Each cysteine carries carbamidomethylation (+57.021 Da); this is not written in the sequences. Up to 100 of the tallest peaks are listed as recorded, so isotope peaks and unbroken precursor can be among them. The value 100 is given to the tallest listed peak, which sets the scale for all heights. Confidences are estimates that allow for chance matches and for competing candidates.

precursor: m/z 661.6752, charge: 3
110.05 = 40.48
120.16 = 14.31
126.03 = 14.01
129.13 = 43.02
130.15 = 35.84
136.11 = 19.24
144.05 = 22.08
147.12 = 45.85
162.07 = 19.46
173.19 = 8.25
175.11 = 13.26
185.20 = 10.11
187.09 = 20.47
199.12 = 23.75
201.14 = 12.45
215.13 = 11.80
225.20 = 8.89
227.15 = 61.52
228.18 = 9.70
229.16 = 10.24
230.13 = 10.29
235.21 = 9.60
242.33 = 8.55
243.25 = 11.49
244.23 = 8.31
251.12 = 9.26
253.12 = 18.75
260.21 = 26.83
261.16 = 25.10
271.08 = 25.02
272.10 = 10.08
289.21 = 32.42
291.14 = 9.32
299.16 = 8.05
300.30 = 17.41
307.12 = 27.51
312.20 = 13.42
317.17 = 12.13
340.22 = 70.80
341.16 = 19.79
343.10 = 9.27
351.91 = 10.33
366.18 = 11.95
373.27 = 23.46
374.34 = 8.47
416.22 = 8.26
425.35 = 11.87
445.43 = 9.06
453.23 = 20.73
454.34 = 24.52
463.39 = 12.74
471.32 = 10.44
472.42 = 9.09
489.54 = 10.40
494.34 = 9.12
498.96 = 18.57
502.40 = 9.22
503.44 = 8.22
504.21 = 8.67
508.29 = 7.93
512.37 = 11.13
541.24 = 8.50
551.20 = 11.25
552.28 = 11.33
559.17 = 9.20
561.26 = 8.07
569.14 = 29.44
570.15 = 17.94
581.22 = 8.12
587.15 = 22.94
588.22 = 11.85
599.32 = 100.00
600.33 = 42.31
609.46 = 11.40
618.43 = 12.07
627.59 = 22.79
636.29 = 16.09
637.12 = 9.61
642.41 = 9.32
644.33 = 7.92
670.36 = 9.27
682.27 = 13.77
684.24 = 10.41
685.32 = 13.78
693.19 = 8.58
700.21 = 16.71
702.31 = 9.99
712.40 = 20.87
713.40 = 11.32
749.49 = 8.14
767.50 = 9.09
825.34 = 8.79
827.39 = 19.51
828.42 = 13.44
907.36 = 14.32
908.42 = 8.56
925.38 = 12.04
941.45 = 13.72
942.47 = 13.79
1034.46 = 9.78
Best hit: [Acetyl]-EYDHIKDVNDLPELLK (medium, 75%)
Annotation:
110.05 → Imm-H
129.13 → y(1)-H2O+
136.11 → Imm-Y
144.05 → a(1)+
147.12 → y(1)+
260.21 → y(2)+
307.12 → a(2)+
373.27 → y(3)+
374.34 → y(3)+ 13C
471.32 → y(8)++
502.40 → y(4)+
587.15 → b(4)+
588.22 → b(4)+ 13C
599.32 → y(5)+
600.33 → y(5)+ 13C
636.29 → b(10)++
642.41 → y(11)++
682.27 → b(5)-H2O+
700.21 → b(5)+
712.40 → y(6)+
713.40 → y(6)+ 13C
767.50 → y(13)++
827.39 → y(7)+
925.38 → b(7)-H2O+
941.45 → y(8)+

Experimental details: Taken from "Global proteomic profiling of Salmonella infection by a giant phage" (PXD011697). This one is from Salmonella phage SPN3US. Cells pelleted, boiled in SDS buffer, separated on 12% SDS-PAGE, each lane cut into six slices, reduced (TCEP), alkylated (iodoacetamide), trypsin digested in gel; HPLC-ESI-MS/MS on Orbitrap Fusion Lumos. The sample: material: cells; medium: M9CA medium with glucose. Digestion of the proteins employed trypsin. Tandem mass spectra were obtained on Orbitrap Fusion Lumos. Fragment m/z values are accurate only to about 0.5.